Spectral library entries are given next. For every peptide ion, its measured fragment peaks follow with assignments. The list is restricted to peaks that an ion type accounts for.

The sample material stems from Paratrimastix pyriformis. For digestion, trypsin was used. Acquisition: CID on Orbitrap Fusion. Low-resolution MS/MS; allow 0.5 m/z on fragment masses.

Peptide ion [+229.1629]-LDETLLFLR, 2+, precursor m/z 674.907
271.3[9] = y2-NH3; 288.3[6] = y2; 315.4[10] = a1; 343.2[14] = b1; 418.3[9] = y3-NH3; 435.3[11] = y3; 458.3[87] = b2; 459.2[7] = b2+i;
531.3[5] = y4-NH3; 548.5[11] = y4; 559.3[8] = a3; 587.3[28] = b3; 588.3[5] = b3+i; 660.4[4] = a4; 661.4[8] = y5; 665.9[39] = precursor-H2O^2;
688.4[14] = b4; 762.5[37] = y6; 773.5[5] = a5; 801.5[52] = b5; 873.5[11] = y7-H2O; 891.7[100] = y7; 914.6[88] = b6; 1006.7[42] = y8;
1007.8[5] = y8+i; 1033.7[5] = a7; 1061.8[67] = b7; 1174.8[27] = b8
Assignment confidence: almost certain

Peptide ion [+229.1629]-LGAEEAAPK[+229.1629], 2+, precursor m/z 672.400
315.4[7] = a1; 343.3[17] = b1; 376.3[14] = y1; 400.3[10] = b2; 443.3[6] = a3; 471.3[11] = b3; 473.3[100] = y2; 474.4[5] = y2+i;
544.4[21] = y3; 600.3[28] = b4; 601.3[3] = b4+i; 615.4[25] = y4; 663.5[32] = precursor-H2O^2; 726.5[4] = y5-H2O; 729.4[33] = b5; 744.4[18] = y5;
800.5[39] = b6; 843.5[6] = a7; 871.5[75] = b7; 873.5[15] = y6; 944.6[7] = y7; 1001.7[31] = y8
Assignment confidence: almost certain

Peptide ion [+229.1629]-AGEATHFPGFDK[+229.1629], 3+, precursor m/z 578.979
376.4[15] = y1; 389.8[15] = b6-H2O^2; 396.8[34] = y5^2; 398.8[70] = b6^2; 470.4[17] = y6^2; 472.3[72] = b7^2; 487.2[2] = b3; 491.3[5] = y2;
538.9[2] = y7^2; 549.4[4] = b9^2; 558.3[4] = b4; 623.0[5] = b10^2; 638.4[4] = y3; 659.3[12] = b5; 695.5[10] = y4; 792.6[100] = y5;
796.6[16] = b6; 939.7[5] = y6; 943.5[15] = b7
Assignment confidence: almost certain

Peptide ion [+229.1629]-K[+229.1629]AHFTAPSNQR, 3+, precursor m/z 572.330
175.3[24] = y1; 398.4[89] = b3^2; 471.7[60] = b4^2 or b9^3; 504.1[11] = y4; 522.4[62] = b5^2; 557.8[99] = b6^2; 566.4[100] = precursor-H2O^3; 601.2[46] = y5;
658.4[13] = b2; 672.3[22] = y6; 770.9[23] = b10^2; 773.3[60] = y7; 774.4[13] = y7+i; 920.5[58] = y8
Assignment confidence: almost certain

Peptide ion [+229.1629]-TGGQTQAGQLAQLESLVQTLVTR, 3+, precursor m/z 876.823
276.3[6] = y2; 375.3[29] = y3; 376.3[9] = y3+i; 488.4[18] = y4; 586.5[25] = b10^2; 589.4[17] = y5; 590.3[7] = y5+i; 621.8[18] = b11^2;
717.6[23] = y6; 742.7[88] = b13^2; 798.1[18] = b14-H2O^2; 816.5[25] = y7; 817.6[8] = y7+i; 841.2[9] = y15-H2O^2; 898.1[24] = b16-H2O^2; 907.0[7] = b16^2;
957.0[33] = b17^2; 1016.7[10] = y9; 1058.6[10] = b9; 1119.0[100] = b20-H2O^2; 1128.0[34] = b20^2; 1171.7[14] = b10; 1242.7[11] = b11; 1370.8[7] = b12
Assignment confidence: almost certain